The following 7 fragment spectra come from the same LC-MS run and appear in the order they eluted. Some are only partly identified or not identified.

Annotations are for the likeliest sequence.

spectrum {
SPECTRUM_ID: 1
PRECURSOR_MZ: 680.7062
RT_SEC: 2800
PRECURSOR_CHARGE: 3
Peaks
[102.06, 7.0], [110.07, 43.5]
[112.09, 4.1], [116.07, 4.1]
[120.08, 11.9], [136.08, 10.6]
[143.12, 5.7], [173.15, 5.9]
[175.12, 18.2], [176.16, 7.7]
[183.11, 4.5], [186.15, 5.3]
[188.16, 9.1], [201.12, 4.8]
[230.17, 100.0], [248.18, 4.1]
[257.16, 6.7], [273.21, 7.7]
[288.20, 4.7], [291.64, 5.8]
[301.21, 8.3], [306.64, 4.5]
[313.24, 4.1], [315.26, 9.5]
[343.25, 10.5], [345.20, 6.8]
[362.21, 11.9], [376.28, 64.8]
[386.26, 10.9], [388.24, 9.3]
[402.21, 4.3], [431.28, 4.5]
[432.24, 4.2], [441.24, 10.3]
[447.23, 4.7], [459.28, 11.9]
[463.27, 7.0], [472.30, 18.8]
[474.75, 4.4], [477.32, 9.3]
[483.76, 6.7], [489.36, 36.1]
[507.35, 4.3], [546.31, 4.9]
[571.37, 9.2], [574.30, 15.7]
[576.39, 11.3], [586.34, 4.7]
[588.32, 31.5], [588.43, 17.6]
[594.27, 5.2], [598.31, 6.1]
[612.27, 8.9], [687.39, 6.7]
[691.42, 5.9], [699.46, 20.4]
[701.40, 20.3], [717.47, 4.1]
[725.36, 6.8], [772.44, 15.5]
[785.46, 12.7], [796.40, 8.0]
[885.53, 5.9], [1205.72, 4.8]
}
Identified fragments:
ion	m/z
imm E	102.06
tag ion	230.17
a(1)	273.21
b(1)	301.21
y(1)	376.28
b(2)	388.24
a(3)	431.28
b(3)	459.28
y(2)	489.36
y(3)	588.43
b(4)-H2O	594.27
b(4)	612.27
y(4)-H2O	699.46
y(4)	717.47
b(5)	725.36
b(6)	796.40
Possible identities:
  (+229.16)-ASAELALGENNEVLK(+229.16) plus an aluminium ion in place of three protons (+23.958 Da), site not determined [90%]
From protein: Aspartate aminotransferase, mitochondrial (Got2, P05202)

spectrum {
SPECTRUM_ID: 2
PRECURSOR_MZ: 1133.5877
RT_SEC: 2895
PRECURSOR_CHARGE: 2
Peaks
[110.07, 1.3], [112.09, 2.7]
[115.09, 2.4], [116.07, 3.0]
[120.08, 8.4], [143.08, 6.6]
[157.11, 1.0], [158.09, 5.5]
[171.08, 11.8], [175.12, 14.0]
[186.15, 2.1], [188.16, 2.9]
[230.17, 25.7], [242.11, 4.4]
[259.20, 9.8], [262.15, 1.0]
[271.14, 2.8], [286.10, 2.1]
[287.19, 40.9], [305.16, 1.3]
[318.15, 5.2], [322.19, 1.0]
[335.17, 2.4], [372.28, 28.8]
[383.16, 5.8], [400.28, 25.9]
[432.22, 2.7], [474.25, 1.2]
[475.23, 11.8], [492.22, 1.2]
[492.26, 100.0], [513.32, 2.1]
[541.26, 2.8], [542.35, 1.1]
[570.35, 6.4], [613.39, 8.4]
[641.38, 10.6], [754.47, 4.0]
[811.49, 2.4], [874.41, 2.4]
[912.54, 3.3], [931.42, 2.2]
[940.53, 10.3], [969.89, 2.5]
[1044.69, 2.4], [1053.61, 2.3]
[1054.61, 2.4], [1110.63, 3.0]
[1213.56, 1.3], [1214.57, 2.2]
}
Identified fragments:
ion	m/z
imm R-NH3	112.09
imm F	120.08
P(+15.99)G-CO internal	143.08
y(1)-H2O	157.11
y(1)-NH3	158.09
P(+15.99)G internal	171.08
y(1)	175.12
tag ion	230.17
P(+15.99)GA internal	242.11
a(1)	259.20
P(+15.99)GD internal	286.10
b(1)	287.19
y(2)-NH3	305.16
P(+15.99)GF internal	318.15
y(2)	322.19
a(2)	372.28
PP(+15.99)GD internal	383.16
b(2)	400.28
y(4)-H2O	474.25
y(4)-NH3	475.23
y(4)	492.26
b(3)	513.32
P(+15.99)GALGE internal	541.26
a(4)	542.35
b(4)	570.35
a(5)	613.39
b(5)	641.38
b(6)	754.47
b(7)	811.49
y(8)	874.41
a(8)	912.54
y(9)	931.42
b(8)	940.53
b(9)	1053.61
b(9) isotope	1054.61
b(10)	1110.63
y(12)	1213.56
Possible identities:
  (+229.16)-GLP(+15.99)GALGEIGPQGPP(+15.99)GDP(+15.99)GFR [70%]

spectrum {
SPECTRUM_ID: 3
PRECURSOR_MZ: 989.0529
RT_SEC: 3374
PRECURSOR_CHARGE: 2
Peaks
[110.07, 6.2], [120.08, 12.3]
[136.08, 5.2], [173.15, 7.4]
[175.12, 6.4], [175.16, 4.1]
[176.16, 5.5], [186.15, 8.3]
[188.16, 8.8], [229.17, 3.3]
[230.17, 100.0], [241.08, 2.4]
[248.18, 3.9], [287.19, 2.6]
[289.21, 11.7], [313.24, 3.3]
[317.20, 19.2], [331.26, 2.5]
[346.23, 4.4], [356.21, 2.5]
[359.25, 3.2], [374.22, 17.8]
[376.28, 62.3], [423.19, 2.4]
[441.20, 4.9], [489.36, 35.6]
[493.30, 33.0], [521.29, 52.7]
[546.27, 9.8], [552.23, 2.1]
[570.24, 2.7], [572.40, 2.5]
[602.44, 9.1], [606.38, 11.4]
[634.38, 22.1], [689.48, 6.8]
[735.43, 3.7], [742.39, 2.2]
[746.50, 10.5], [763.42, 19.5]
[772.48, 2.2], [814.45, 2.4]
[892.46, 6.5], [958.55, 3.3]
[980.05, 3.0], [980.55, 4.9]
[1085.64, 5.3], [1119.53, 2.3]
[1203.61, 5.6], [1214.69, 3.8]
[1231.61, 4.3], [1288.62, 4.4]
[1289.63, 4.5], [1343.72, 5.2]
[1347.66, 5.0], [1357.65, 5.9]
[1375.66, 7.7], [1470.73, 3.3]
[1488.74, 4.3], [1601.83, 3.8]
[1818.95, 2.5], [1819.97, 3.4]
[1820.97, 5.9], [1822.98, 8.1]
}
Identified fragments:
ion	m/z
imm F	120.08
tag ion	230.17
a(1)	289.21
b(1)	317.20
a(2)	346.23
b(2)-H2O	356.21
y(1)-NH3	359.25
b(2)	374.22
y(1)	376.28
y(2)	489.36
a(3)	493.30
b(3)	521.29
y(3)	602.44
a(4)	606.38
b(4)	634.38
y(4)	689.48
a(5)	735.43
y(5)	746.50
b(5)	763.42
b(6)	892.46
prec-H2O++	980.05
prec-H2O++ isotope	980.55
y(8)	1085.64
a(9)	1203.61
y(9)	1214.69
b(9)	1231.61
b(10)	1288.62
b(10) isotope	1289.63
y(10)	1343.72
a(11)	1347.66
b(11)-H2O	1357.65
b(11)	1375.66
b(12)-H2O	1470.73
b(12)	1488.74
b(13)	1601.83
Possible identities:
  (+229.16)-SGFIEED(-18.01)ELGSILK(+229.16) [80%]
  (+229.16)-SGFIEEDE(-18.01)LGSILK(+229.16) [5%]
From protein: Parvalbumin alpha (Pvalb, P32848)

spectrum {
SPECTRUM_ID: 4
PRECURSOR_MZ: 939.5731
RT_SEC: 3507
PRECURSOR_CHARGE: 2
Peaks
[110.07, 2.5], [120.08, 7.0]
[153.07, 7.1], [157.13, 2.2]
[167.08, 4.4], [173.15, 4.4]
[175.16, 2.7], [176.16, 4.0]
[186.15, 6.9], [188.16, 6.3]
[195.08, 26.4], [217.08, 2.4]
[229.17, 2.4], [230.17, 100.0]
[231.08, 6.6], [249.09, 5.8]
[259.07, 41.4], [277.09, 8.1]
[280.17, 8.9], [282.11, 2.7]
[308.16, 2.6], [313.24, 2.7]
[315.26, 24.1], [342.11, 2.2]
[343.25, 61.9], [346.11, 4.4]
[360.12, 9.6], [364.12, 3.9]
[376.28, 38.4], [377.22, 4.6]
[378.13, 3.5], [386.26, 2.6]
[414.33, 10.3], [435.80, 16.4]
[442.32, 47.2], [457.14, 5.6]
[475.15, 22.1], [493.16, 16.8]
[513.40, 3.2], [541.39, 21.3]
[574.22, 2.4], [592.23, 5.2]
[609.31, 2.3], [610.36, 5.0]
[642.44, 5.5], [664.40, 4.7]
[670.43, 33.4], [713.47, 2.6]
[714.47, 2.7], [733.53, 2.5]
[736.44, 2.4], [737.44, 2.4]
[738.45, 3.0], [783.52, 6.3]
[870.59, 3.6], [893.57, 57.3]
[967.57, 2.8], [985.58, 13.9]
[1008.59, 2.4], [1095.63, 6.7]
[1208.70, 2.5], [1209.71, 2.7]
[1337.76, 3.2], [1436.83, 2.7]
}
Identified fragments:
ion	m/z
PD(-18.01)-CO internal	167.08
PD(-18.01) internal	195.08
tag ion	230.17
PD(-18.01)L internal	308.16
a(1)	315.26
b(1)	343.25
y(1)	376.28
a(2)	414.33
b(2)	442.32
a(3)	513.40
b(3)	541.39
a(4)	642.44
b(4)	670.43
b(5)	783.52
y(6)	893.57
b(7)-H2O	967.57
b(7)	985.58
y(7)	1008.59
y(8)	1095.63
y(9)	1208.70
y(9) isotope	1209.71
y(10)	1337.76
y(11)	1436.83
Possible identities:
  (+229.16)-LVVEISDPD(-18.01)LPLK(+229.16) [85%]
Mods: a TMT 6/10/11-plex tag on the N-terminus, dehydration on D9 and a TMT 6/10/11-plex tag on K13 | Matched intensity: 65% | Bond coverage: 8 of 12 | From protein: Myosin-binding protein C, fast-type (Mybpc2, Q5XKE0)

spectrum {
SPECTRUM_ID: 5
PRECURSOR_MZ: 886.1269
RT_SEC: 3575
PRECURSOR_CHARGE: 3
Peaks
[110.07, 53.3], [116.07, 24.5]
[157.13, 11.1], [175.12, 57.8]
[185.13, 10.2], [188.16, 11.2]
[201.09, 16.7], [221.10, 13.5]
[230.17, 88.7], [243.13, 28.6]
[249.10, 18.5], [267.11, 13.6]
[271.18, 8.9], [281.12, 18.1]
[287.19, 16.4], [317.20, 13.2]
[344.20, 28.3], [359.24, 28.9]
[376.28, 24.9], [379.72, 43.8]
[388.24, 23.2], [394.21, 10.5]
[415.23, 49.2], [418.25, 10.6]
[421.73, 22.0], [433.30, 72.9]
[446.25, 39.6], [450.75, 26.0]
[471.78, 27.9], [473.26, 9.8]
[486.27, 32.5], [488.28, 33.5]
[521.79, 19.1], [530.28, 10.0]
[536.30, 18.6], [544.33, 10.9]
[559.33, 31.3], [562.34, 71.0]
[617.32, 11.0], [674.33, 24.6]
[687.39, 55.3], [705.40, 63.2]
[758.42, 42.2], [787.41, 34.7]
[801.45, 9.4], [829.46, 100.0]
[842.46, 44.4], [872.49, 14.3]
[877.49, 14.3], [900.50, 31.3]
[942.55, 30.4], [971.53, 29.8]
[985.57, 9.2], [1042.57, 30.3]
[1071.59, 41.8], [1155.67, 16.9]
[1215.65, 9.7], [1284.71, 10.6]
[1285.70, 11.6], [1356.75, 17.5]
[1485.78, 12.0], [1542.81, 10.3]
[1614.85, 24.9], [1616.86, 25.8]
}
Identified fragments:
ion	m/z
imm H	110.07
AL-CO internal	157.13
AL internal	185.13
AE internal	201.09
tag ion	230.17
EL internal	243.13
EH-H2O internal	249.10
EH internal	267.11
HE(+14.02) internal	281.12
b(1)	317.20
y(4)-H2O++	344.20
y(1)	376.28
a(2)	418.25
y(5)++	421.73
y(2)	433.30
b(2)	446.25
y(3)-H2O	544.33
b(3)	559.33
y(3)	562.34
b(4)	687.39
y(4)	705.40
b(5)	758.42
b(6)	829.46
y(5)	842.46
b(7)	942.55
b(8)	1071.59
Possible identities:
  (+229.16)-SELQAALEE(+14.02)AEASLEHE(+14.02)EGK(+229.16) [65%]
  (+229.16)-SELQAALEEAE(+14.02)ASLEHE(+14.02)EGK(+229.16) [15%]
  (+229.16)-SELQAALEEAEASLE(+14.02)HE(+14.02)EGK(+229.16) [10%]
From protein: Myosin-1 (Myh1, Q5SX40)

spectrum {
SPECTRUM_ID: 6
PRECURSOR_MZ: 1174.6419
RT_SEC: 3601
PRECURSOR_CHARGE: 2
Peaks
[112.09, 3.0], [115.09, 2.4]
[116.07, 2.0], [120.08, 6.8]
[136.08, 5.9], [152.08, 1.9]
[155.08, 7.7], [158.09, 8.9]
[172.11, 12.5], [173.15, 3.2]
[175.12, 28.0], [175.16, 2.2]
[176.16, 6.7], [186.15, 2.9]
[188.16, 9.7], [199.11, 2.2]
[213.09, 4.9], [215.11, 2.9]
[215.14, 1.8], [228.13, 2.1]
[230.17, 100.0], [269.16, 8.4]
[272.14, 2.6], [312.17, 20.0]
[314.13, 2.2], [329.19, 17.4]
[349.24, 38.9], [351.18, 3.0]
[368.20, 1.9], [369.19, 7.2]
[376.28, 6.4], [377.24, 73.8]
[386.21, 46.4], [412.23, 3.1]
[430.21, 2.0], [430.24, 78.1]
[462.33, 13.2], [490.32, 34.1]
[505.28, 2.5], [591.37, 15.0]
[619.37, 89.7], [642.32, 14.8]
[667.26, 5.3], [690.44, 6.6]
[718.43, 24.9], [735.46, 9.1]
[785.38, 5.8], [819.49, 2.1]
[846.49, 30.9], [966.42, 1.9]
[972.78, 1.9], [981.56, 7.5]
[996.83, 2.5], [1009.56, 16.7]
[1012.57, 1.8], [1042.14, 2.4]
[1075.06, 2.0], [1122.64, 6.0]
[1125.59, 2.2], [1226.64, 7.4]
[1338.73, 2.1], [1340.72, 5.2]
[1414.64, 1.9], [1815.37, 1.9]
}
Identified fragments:
ion	m/z
imm R-NH3	112.09
imm F	120.08
imm Y	136.08
PG internal	155.08
y(1)-NH3	158.09
y(1)	175.12
TP internal	199.11
PD internal	213.09
y(2)-NH3	215.11
LT internal	215.14
VQ internal	228.13
tag ion	230.17
y(3)-NH3	312.17
PDT internal	314.13
y(3)	329.19
a(1)	349.24
b(1)	377.24
y(4)-H2O	412.23
y(4)	430.24
a(2)	462.33
b(2)	490.32
a(3)	591.37
b(3)	619.37
y(6)	642.32
a(4)	690.44
b(4)	718.43
y(7)	785.38
b(5)	846.49
a(6)	981.56
b(6)	1009.56
b(7)	1122.64
y(11)	1125.59
y(12)	1226.64
Possible identities:
  (+229.16)-FLEVQYLTGGLIE(+14.02)PDTPGR [90%]
Mods: a TMT 6/10/11-plex tag on the N-terminus and methylation on E13 | Matched intensity: 81% | Bond coverage: 13 of 18 | From protein: Plectin (Plec, Q9QXS1)

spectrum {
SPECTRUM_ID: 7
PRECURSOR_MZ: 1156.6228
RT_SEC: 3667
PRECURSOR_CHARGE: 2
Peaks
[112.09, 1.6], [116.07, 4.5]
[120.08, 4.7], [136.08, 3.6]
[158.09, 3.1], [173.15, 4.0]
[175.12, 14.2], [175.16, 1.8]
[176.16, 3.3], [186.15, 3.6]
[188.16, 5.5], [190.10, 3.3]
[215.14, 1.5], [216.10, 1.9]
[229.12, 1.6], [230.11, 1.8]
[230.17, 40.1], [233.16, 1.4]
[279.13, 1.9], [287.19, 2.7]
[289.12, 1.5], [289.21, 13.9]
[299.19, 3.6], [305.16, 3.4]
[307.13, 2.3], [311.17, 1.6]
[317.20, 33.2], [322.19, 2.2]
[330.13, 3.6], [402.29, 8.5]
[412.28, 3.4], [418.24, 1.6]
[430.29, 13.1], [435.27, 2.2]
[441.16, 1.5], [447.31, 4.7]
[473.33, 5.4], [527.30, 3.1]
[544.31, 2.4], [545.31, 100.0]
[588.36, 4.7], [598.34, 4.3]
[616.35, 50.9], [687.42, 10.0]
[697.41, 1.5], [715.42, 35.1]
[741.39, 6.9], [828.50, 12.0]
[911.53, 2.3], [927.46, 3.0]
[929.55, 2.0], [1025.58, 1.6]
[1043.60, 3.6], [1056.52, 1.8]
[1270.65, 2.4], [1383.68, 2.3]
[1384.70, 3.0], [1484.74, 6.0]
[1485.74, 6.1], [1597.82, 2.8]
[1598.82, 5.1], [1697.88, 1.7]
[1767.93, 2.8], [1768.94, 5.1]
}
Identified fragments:
ion	m/z
imm R-NH3	112.09
imm F	120.08
imm Y	136.08
y(1)-NH3	158.09
y(1)	175.12
IT internal	215.14
TN internal	216.10
LD internal	229.12
TQ internal	230.11
tag ion	230.17
E(+14.02)Y-CO internal	279.13
E(+14.02)Y-H2O internal	289.12
a(1)	289.21
y(2)-NH3	305.16
E(+14.02)Y internal	307.13
b(1)	317.20
y(2)	322.19
GEE(+14.02) internal	330.13
a(2)	402.29
b(2)-H2O	412.28
y(3)-NH3	418.24
b(2)	430.29
y(3)	435.27
b(3)-H2O	527.30
b(3)	545.31
a(4)	588.36
y(4)	598.34
b(4)	616.35
a(5)	687.42
b(5)-H2O	697.41
b(5)	715.42
y(5)	741.39
b(6)	828.50
b(7)-H2O	911.53
y(7)	927.46
b(7)	929.55
b(8)-H2O	1025.58
b(8)	1043.60
y(11)	1383.68
y(11) isotope	1384.70
y(12)	1484.74
y(12) isotope	1485.74
y(13)	1597.82
y(13) isotope	1598.82
b(14)-NH3	1697.88
y(15)	1767.93
y(15) isotope	1768.94
Possible identities:
  (+229.16)-SLDAVITNLTQGEE(+14.02)YLFR [85%]
Mods: a TMT 6/10/11-plex tag on the N-terminus and methylation on E14 | Matched intensity: 89% | Bond coverage: 14 of 17

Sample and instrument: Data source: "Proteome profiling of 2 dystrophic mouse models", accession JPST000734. The sample comes from Mus musculus. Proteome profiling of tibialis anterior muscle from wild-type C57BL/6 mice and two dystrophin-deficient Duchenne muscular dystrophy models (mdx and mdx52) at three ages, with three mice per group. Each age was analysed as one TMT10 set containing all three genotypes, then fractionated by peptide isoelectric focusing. Recorded for this sample: strain: C57BL/6 background; material: tibialis anterior muscle; health: mixed: healthy and Duchenne muscular dystrophy models; time: 80 weeks of age; multiplexed genotypes: wild type, mdx, mdx52 (3 mice each); fraction: IEF fraction 35. Peptides were generated by digestion with trypsin. The spectra come from Q Exactive, and fragmentation was by HCD.